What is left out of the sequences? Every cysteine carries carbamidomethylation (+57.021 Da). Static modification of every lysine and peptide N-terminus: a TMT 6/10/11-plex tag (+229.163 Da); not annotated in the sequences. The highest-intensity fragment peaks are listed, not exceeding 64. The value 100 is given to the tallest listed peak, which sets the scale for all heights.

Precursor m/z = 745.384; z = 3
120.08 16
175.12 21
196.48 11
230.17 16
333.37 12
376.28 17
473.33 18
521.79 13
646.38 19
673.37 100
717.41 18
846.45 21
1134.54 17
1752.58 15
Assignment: ISGADINSICQEAGMLAVR 90%
Chemical formula: C90[13C]4H161N26[15N]O31S2
Monoisotopic mass: 2233.1398 Da
Matched intensity: 67%
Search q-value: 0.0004
Source protein: 26S proteasome regulatory subunit 6B (psmc4, A8E565)
Protein positions: 370-388
Organism: Danio rerio
Measured neutral mass: 2233.130 Da
Order taken from the database: I1-D5, I6-I9, C10-Q11, G14-V18
Fragment assignments:
175.12: y1
646.38: y6
717.41: y7
846.45: y8
1134.54: y10
673.37: b5
230.17: cleaved tag

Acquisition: The sample comes from Danio rerio. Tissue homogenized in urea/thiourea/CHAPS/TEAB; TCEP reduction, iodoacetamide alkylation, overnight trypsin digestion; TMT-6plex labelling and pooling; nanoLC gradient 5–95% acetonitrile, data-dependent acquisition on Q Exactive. Sample details: material: testis; time: 21 days exposure. The sample was digested using trypsin. Instrument of acquisition: Q Exactive.